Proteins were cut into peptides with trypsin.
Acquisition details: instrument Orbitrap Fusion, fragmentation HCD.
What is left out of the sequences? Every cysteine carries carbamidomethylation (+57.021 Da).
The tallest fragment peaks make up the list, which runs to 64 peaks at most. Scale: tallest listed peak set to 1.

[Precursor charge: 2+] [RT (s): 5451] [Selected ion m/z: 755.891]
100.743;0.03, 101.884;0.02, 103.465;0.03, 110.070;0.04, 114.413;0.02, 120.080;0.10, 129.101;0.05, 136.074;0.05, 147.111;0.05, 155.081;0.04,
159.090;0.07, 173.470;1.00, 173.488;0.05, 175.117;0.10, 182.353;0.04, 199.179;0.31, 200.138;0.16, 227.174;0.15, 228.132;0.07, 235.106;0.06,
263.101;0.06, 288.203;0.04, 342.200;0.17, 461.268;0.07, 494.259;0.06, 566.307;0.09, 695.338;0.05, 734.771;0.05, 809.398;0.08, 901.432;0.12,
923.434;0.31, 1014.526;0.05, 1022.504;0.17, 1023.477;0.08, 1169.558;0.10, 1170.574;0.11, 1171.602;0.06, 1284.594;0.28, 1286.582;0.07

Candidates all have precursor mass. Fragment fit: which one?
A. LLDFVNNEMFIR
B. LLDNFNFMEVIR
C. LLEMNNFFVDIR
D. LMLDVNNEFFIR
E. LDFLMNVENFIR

Final answer: A, LLDFVNNEMFIR. A count of matched b and y ions gives 10 for A, 6 for B, 4 for C, 2 for D and 3 for E.

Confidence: 99%
Interpreted peaks:
120.08	imm F
175.12	y1+
199.18	a2+
227.17	b2+
235.11	internal DF-CO
263.10	internal DF
288.20	y2+
342.20	b3+
566.31	y4+
809.40	y6+
923.43	y7+
1022.50	y8+
1169.56	y9+
1284.59	y10+